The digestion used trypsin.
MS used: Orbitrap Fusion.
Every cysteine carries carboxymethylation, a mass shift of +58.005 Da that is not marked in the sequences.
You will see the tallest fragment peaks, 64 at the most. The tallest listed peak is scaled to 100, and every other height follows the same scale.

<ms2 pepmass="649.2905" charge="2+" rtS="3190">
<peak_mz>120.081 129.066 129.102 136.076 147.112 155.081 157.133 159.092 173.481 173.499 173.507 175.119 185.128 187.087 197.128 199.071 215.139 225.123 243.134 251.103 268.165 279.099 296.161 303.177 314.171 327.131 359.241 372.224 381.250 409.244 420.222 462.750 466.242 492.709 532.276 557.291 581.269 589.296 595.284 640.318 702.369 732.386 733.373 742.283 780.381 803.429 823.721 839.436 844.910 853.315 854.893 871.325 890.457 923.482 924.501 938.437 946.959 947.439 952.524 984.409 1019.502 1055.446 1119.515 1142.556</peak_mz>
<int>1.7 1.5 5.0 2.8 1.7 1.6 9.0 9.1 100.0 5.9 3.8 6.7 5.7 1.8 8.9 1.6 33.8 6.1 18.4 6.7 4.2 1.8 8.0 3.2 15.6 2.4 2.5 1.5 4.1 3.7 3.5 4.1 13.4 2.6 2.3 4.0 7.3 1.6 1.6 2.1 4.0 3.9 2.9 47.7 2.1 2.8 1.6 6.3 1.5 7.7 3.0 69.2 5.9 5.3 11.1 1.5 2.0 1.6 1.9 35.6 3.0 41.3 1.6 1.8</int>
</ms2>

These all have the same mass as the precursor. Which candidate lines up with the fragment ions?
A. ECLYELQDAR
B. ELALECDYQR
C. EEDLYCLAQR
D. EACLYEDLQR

Option B, ELALECDYQR. Matched b and y ions stand at 1 for A, 11 for B, 2 for C and 2 for D.

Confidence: 0.99
Peak identities:
* 175.119 = y1+
* 303.177 = y2+
* 466.242 = y3+
* 581.269 = y4+
* 742.283 = y5+
* 871.325 = y6+
* 984.409 = y7+
* 492.709 = y7++
* 1055.446 = y8+
* 243.134 = b2+
* 314.171 = b3+
* 853.315 = y6-H2O+
* 225.123 = b2-H2O+
* 296.161 = b3-H2O+
* 409.244 = b4-H2O+
* 215.139 = a2+
* 157.133 = int(LA-CO)
* 185.128 = int(LA)
* 251.103 = int(DY-CO)
* 279.099 = int(DY)
* 136.076 = imm(Y)
Probably co-isolated: DTQIHLDDALR (2+, m/z 648.83): y3+ 359.241, y5+ 589.296, b5+ 595.284, y7+ 839.436, y8+ 952.524